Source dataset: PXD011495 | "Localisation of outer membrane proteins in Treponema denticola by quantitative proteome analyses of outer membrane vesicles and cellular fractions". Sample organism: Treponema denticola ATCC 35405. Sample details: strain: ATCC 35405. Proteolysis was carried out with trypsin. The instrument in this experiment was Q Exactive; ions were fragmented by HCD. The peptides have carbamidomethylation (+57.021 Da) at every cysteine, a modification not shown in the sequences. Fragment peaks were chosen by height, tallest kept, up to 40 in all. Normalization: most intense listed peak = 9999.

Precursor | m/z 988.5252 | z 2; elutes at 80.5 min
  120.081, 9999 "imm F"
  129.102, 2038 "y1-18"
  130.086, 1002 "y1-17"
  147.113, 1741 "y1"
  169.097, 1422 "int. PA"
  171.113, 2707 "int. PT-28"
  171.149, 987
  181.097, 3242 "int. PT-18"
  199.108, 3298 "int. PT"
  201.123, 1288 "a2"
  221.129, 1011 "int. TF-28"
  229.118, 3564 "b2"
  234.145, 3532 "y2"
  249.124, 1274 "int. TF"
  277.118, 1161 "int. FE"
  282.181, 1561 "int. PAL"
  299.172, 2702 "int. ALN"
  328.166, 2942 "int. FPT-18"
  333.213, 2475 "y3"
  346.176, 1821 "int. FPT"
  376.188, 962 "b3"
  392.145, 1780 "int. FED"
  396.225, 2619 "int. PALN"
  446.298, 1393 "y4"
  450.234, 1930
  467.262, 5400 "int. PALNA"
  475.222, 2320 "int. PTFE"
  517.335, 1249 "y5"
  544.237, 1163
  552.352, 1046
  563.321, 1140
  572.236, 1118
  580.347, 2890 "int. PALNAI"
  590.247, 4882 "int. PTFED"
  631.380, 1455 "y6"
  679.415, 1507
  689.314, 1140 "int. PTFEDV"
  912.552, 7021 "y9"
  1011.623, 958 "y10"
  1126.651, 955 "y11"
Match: IDFPTFEDVPALNAIVSK
Match confidence: almost certain, 99%
Not ruled out: none
Mods: none
Error: +2.8 ppm
Intensity explained: 90%
Bonds covered: 11 of 17
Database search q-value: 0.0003
Protein: Conserved domain protein (TDE_0098, Q73RJ0)
Neutral mass: 1975.036 Da